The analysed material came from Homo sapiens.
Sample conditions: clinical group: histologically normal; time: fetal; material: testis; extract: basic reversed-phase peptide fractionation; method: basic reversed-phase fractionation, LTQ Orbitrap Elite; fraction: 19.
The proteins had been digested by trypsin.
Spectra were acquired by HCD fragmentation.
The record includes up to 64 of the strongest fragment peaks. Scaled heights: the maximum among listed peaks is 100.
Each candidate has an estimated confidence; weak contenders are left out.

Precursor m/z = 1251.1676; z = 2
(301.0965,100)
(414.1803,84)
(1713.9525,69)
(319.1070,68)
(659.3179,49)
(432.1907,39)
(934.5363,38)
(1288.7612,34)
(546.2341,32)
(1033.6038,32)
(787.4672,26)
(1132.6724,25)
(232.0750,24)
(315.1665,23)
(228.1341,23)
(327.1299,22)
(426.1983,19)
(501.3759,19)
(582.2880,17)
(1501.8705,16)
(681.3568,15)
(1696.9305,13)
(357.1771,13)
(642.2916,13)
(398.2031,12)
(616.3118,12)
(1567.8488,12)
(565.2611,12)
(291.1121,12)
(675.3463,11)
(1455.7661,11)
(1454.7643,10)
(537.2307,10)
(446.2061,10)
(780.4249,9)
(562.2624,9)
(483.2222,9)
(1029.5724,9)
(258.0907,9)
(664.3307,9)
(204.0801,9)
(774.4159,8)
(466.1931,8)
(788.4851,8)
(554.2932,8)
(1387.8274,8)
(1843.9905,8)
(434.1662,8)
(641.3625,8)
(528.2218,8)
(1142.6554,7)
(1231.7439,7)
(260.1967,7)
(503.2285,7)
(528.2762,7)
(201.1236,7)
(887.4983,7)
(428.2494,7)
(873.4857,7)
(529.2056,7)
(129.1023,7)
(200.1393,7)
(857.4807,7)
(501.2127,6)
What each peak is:
129.1023 → y1-H2O
200.1393 → int. LN-CO
201.1236 → int. SL
204.0801 → a2
228.1341 → int. LN
232.0750 → b2
260.1967 → y2
291.1121 → a3
301.0965 → b3-H2O
315.1665 → int. SLN
319.1070 → b3
327.1299 → int. PDN
357.1771 → int. NLE
414.1803 → b4-H2O
426.1983 → int. PDNV
428.2494 → int. SLNL
432.1907 → b4
434.1662 → int. FGND
446.2061 → int. MSLN
483.2222 → int. PDNVG
501.3759 → y4
528.2218 → b5-H2O
529.2056 → b5-NH3
546.2341 → b5
582.2880 → int. PDNVGV
642.2916 → b6-NH3
659.3179 → b6
787.4672 → y7
857.4807 → y16++
934.5363 → y8
1033.6038 → y9
1132.6724 → y10
1231.7439 → y11
1288.7612 → y12
1387.8274 → y13
1501.8705 → y14
1696.9305 → y16-NH3
1713.9525 → y16
What it could be:
* (carb)-GMSLNLEPDNVGVVVFGNDKLIK	99%
Calculated mass: 2500.2996 Da; Error: +8.4 ppm; Explained intensity: 79%; Source protein: ATP synthase F(1) complex subunit alpha, mitochondrial (ATP5F1A, P25705); Residues: 104-126; Measured neutral mass: 2500.321 Da